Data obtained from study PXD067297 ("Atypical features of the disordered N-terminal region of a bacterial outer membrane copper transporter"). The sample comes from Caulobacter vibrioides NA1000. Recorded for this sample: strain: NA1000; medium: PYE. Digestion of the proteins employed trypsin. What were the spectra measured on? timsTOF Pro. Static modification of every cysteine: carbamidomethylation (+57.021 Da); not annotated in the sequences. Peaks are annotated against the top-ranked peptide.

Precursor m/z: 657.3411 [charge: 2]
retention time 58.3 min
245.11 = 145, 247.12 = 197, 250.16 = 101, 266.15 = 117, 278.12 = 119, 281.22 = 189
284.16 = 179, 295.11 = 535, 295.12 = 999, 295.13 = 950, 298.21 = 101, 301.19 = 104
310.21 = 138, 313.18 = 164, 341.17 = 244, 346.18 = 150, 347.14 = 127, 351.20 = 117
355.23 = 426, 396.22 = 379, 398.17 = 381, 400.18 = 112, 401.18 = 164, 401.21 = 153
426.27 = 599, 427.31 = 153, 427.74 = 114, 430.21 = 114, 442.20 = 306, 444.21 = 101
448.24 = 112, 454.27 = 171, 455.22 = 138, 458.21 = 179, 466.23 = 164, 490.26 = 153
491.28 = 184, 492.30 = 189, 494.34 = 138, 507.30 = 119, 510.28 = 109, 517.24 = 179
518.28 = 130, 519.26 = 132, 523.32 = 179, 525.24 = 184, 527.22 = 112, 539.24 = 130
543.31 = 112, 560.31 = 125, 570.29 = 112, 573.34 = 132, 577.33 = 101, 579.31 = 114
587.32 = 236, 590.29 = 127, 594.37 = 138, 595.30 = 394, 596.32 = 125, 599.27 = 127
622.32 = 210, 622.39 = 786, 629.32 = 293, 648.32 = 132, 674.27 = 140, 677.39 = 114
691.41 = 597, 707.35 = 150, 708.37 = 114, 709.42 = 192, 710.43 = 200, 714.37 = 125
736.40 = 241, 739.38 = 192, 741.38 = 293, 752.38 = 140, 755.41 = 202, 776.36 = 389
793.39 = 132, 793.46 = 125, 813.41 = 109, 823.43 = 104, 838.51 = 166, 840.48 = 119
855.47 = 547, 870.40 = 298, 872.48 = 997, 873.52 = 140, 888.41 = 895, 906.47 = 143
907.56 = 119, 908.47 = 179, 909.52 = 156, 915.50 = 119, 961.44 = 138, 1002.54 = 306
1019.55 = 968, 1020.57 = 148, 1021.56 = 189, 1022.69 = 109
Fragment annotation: int PVS-H2O at 266.15; int PVS at 284.16; y2 at 295.12; int LQA at 313.18; b3 at 355.23; int SYF at 398.17; b4 at 426.27; y3 at 442.20; b5 at 523.32; b6 at 622.39; p-H2O^2 at 648.32; y5-H2O at 674.27; b7-H2O at 691.41; b7 at 709.42; b8-NH3 at 855.47; y7-H2O at 870.40; b8 at 872.48; y7 at 888.41; b9-NH3 at 1002.54; b9 at 1019.55
Best hit: LLQAPVSYFFE - very strong, 99%
Elemental formula: C65H92N12O17
Calculated mass: 1312.6703 Da
Intensity explained: 40%
Bonds covered: 7 of 10
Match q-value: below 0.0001
Source protein: Xre-family transcriptional regulator (CCNA_02415, A0A0H3C9Q5)
Protein's organism: Caulobacter vibrioides
Stretches of unproven order: L1-Q3, F10-E11